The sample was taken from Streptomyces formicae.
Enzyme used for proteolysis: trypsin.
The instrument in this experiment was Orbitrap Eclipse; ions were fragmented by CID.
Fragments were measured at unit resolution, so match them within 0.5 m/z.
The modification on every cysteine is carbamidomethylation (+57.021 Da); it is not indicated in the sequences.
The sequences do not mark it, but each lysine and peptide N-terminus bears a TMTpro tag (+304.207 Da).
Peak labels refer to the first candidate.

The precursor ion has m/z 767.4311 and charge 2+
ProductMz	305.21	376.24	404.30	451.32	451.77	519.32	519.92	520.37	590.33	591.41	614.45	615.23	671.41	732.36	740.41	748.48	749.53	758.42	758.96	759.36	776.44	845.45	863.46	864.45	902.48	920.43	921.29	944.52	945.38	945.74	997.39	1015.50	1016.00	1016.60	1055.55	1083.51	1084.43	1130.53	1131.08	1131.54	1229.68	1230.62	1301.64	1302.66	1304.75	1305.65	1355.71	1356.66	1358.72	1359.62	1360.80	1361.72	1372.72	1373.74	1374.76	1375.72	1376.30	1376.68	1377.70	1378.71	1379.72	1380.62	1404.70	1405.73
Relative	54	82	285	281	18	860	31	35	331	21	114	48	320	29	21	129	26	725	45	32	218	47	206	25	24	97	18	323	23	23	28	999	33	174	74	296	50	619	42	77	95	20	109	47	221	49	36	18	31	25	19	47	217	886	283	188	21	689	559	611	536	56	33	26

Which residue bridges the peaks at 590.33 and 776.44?
The gap equals 186.11 and corresponds to tryptophan (W), which has a residue mass of 186.08.

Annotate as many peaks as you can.
451.32 y1+ +K
614.45 y2+ +Y
671.41 y3+ +G
944.52 y5+ +WS
1015.50 y6+ +A
1130.53 y7+ +D
404.30 b1+ +V
519.32 b2+ +D
590.33 b3+ +A
776.44 b4+ +W
863.46 b5+ +S
920.43 b6+ +G
1083.51 b7+ +Y
740.41 y4-H2O+
845.45 b5-H2O+
902.48 b6-H2O+
376.24 a1+
748.48 a4+
1055.55 a7+
591.41 b3+ isotope
864.45 b5+ isotope
921.29 b6+ isotope
945.38 y5+ isotope
1084.43 b7+ isotope

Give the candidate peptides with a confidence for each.
  VDAWSGYK - 99%

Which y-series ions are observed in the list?
y1, y2, y3, y5, y6 and y7.

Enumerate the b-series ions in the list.
b1, b2, b3, b4, b5, b6 and b7.